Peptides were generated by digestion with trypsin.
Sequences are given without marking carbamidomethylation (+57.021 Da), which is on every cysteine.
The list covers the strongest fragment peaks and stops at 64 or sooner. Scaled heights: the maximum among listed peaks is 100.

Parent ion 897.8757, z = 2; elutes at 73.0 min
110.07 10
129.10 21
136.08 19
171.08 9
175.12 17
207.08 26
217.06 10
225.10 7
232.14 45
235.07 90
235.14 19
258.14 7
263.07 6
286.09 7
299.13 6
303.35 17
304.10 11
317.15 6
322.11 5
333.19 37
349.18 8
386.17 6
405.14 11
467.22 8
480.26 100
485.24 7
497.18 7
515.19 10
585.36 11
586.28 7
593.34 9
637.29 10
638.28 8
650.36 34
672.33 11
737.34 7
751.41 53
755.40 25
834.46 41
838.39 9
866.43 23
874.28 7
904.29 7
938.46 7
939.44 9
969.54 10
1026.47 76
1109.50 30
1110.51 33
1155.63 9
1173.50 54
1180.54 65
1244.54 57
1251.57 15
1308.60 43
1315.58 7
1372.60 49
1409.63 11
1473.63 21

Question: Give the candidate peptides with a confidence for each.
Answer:
* M[Oxidation]SSTGAAM[Oxidation]CDTGIFTGR - secure, 99%

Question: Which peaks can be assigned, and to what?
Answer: b2-CH4SO (171.08); y1 (175.12); a2 (207.08); b2-H2O (217.06); y2 (232.14); b2 (235.07); b3-H2O (304.10); STGA internal (317.15); b3 (322.11); y3 (333.19); b4-H2O (405.14); y4 (480.26); y5 (593.34); y6 (650.36); y7 (751.41); y8 (866.43); y9 (1026.47); y10-CH4SO (1109.50); y10-CH4SO M+1 (1110.51); y10 (1173.50); y11-CH4SO (1180.54); y11 (1244.54); y12-CH4SO (1251.57); y13-CH4SO (1308.60); y12 (1315.58); y13 (1372.60); y14 (1473.63)

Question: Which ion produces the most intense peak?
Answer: m/z 480.26 is y4: the last 4 residues (FTGR), charge 1+.

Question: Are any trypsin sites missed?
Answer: None were missed.

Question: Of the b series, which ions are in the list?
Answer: b2 and b3.

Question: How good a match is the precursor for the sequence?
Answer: The calculated m/z is 897.8764, so the error is -0.8 ppm.